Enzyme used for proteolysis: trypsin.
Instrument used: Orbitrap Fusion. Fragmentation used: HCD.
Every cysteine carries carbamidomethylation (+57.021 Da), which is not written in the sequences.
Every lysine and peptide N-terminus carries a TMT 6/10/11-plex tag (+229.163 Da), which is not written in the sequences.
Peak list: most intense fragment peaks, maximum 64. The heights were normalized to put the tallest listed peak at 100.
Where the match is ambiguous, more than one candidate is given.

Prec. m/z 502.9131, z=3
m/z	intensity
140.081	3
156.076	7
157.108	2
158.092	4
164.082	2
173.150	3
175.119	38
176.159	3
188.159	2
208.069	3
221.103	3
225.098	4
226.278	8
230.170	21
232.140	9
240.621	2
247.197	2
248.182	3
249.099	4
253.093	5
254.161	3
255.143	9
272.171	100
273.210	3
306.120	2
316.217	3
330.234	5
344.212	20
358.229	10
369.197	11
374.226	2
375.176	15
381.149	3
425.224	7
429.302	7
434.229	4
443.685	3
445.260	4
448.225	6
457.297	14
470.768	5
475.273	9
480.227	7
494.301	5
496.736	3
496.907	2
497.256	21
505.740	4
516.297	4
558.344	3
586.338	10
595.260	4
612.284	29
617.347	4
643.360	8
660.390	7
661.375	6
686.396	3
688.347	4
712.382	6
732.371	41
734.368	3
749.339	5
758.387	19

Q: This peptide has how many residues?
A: 11 residues long.

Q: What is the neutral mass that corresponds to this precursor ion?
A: From (m/z − 1.00728) × 3 we get 1505.717 Da.

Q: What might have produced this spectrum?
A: NLEGN[Deamidated]HDQHGR
Estimated probability: 99%

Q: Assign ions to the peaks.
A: 175.119: y1+, 232.140: y2+, 369.197: y3+, 497.256: y4+, 612.284: y5+, 749.339: y6+, 375.176: y6++, 344.212: b1+, 457.297: b2+, 586.338: b3+, 643.360: b4+, 758.387: b5+, 448.225: b6++, 505.740: b7++, 157.108: y1-H2O+, 158.092: y1-NH3+, 480.227: y4-NH3+, 240.621: y4-NH3++, 595.260: y5-NH3+, 496.736: b7-H2O++, 316.217: a1+, 429.302: a2+, 558.344: a3+, 496.907: parent-H2O+++, 225.098: N[Deamidated]H-CO internal, 253.093: N[Deamidated]H internal, 381.149: HDQ internal, 230.170: intact tag

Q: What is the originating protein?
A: Dedicator of cytokinesis protein 7 (DOCK7, Q96N67), residues 831 to 841.

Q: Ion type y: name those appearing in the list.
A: y1, y2, y3, y4, y5 and y6.